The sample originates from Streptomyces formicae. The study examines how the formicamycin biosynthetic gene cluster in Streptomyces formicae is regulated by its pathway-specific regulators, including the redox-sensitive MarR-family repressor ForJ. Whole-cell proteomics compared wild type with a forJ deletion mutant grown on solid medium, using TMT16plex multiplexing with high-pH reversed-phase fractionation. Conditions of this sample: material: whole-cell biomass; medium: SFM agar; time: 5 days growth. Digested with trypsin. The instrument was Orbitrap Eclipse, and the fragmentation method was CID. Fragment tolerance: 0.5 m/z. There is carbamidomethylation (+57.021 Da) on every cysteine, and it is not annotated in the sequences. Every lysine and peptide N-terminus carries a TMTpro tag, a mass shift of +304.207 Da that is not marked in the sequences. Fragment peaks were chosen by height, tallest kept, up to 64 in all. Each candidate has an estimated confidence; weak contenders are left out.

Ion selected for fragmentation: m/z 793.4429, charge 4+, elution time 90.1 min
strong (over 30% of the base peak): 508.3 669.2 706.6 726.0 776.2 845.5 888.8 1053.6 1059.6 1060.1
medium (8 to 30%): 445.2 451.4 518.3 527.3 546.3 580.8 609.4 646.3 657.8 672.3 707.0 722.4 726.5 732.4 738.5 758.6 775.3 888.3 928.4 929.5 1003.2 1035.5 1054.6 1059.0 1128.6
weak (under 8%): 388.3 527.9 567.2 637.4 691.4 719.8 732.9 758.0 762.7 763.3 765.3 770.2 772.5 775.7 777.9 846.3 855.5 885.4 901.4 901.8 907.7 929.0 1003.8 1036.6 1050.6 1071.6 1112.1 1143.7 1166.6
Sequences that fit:
* VAAGELPEGWEEKLPAFETGK: very high, 99%
Modified residues: only the fixed ones
Mass error: -1.8 ppm
Share of listed intensity explained: 45%
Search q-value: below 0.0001
Protein match: Transketolase (KY5_1859, A0A291Q5W8)
Residues: 349-369
Species: Streptomyces formicae
Precursor neutral mass: 3169.742 Da
Fragment ions: 451.4 is y1 +K | 508.3 is y2 +G | 609.4 is y3 +T | 738.5 is y4 +E | 885.4 is y5 +F | 1053.6 is y7 +PA | 527.3 is y7^2 | 1166.6 is y8 +L | 929.0 is y11^2 +EEK | 776.2 is y15^3 | 546.3 is b3 +VAA | 732.4 is b5 +GE | 845.5 is b6 +L | 1071.6 is b8 +PE | 1128.6 is b9 +G | 657.8 is b10^2 +W | 722.4 is b11^2 +E | 1003.2 is b13^2 +EK | 1059.6 is b14^2 +L | 1143.7 is b16^2 +PA | 1035.5 is y7-H2O | 777.9 is b12-H2O^2 | 846.3 is b6 iso1 | 1054.6 is y7 iso1